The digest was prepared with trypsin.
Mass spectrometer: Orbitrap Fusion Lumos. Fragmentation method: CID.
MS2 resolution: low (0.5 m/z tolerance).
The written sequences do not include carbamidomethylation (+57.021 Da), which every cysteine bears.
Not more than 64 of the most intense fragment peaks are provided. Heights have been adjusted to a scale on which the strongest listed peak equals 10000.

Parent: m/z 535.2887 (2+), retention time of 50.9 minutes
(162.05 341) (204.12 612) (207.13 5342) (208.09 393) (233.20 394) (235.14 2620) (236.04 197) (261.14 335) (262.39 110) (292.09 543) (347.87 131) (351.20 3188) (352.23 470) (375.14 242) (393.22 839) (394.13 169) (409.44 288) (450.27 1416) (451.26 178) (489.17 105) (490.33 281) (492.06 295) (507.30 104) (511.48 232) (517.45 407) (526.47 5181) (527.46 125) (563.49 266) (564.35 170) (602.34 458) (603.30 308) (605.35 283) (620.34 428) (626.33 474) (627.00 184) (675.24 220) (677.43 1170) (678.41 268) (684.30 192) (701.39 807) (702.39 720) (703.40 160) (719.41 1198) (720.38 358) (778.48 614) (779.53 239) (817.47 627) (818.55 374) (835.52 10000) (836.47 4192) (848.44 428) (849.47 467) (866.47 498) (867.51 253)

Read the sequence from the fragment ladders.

Converting the precursor at m/z 535.2887 (2+) to neutral mass gives 1068.563 Da.

Beginning at water plus a proton (19.018), read the y ions from the C-terminus:
y2 204.12: +185.10 = a gap, perhaps A + N, or G + K/Q
y3 351.20: +147.08 = F
y4 450.27: +99.07 = V
y5 563.49: +113.22 = L/I
y6 677.43: +113.94 = N
y7 778.48: +101.05 = T
y8 835.52: +57.04 = G
Step from the last y ion to MH+: 234.05 = a gap, perhaps A + Y, or F + S, or H + P, or M(+15.99) + S

From a start of one proton (1.007), the b ions read from the N-terminal end:
b2 235.14: +234.13 = a gap, perhaps A + Y, or F + S, or H + P, or M(+15.99) + S
b3 292.09: +56.95 = G
b4 393.22: +101.13 = T
b6 620.34: +227.12 = a gap, perhaps A + R, or K/Q + V, or L/I + N
b7 719.41: +99.07 = V
b8 866.47: +147.06 = F
Subtracting water and the last b ion from MH+: 185.09 = a gap, perhaps A + N, or G + K/Q

Putting the steps together: [234.13 Da]GTNLVF[185.10 Da]. This is not a full sequence. Mass does not tell L from I, so L stands for either.

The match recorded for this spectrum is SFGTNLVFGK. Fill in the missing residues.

- SF: calculated 234.100, observed 234.13
- GK: calculated 185.116, observed 185.10
Total: 1068.560 Da calculated, 1068.563 Da from the precursor.

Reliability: almost certain
Fragment ions:
mz,ion
835.52,y8
207.13,a2
526.47,p-H2O²⁺
836.47,y8 M+1
351.20,y3
235.14,b2
450.27,y4
719.41,b7
677.43,y6
393.22,b4
701.39,b7-H2O
817.47,y8-H2O
778.48,y7
204.12,y2
292.09,b3
866.47,b8
352.23,y3 M+1
849.47,b8-NH3
602.34,b6-H2O
620.34,b6
848.44,b8-H2O
720.38,b7 M+1
678.41,y6 M+1
563.49,y5
867.51,b8 M+1
375.14,b4-H2O
779.53,y7 M+1
451.26,y4 M+1
394.13,b4 M+1